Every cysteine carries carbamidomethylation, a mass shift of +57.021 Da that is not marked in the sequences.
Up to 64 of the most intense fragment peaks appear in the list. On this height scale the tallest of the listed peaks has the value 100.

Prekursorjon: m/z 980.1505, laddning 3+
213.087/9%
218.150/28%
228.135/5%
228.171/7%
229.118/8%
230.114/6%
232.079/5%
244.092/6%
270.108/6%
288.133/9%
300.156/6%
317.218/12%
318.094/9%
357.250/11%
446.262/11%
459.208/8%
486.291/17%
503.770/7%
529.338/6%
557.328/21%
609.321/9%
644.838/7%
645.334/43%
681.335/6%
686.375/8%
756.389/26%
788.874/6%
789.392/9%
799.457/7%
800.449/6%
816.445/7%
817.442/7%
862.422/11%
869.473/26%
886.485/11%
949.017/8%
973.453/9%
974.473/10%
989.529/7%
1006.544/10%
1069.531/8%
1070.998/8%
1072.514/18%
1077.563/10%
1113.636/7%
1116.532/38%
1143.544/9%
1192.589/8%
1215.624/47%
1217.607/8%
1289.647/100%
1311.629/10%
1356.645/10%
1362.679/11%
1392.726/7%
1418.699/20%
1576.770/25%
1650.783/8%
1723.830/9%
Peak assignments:
213.087  internal-PN(+0.98)
218.150  y(2)
228.171  b(2)
229.118  internal-EV
300.156  internal-EVA
317.218  y(3)
318.094  internal-SDD
446.262  y(4)
459.208  internal-SEIE
503.770  y(8)++
529.338  a(5)
557.328  b(5)
609.321  y(5)
645.334  y(11)++
681.335  internal-PN(+0.98)AHLF
686.375  b(6)
756.389  y(6)
788.874  y(14)++
799.457  b(7)
862.422  y(15)++
869.473  y(7)
886.485  b(8)
974.473  precursor-NH3+++
989.529  y(8)-NH3
1006.544  y(8)
1077.563  y(9)
1116.532  b(10)
1192.589  y(10)
1215.624  b(11)
1289.647  y(11)
1311.629  b(23)++
1362.679  b(12)
1418.699  y(12)
1576.770  y(14)
1723.830  y(15)
Rank 1: KVSEIELSDDVFGTEPN(+0.98)AHLFYEVAK
Conf.: 0.98
Modified residues: deamidation on N17 | Chemical formula: C133H200N30O45 | Error: +0.4 ppm | Matched intensity: 74% | Backbone bonds with an ion: 19 of 25 | Protein: Large ribosomal subunit protein uL4 (rplD, Q1D774) | Species: Myxococcus xanthus | Measured neutral mass: 2937.430 Da | Order taken from the database: K1-V2, S3-I5, G13-T14, A25-K26

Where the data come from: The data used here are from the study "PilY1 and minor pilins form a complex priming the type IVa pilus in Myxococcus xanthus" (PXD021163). Sample organism: Myxococcus xanthus DK 1622. Sample conditions: strain: DK1622 derivative. The protease here was trypsin. The instrument was Q Exactive.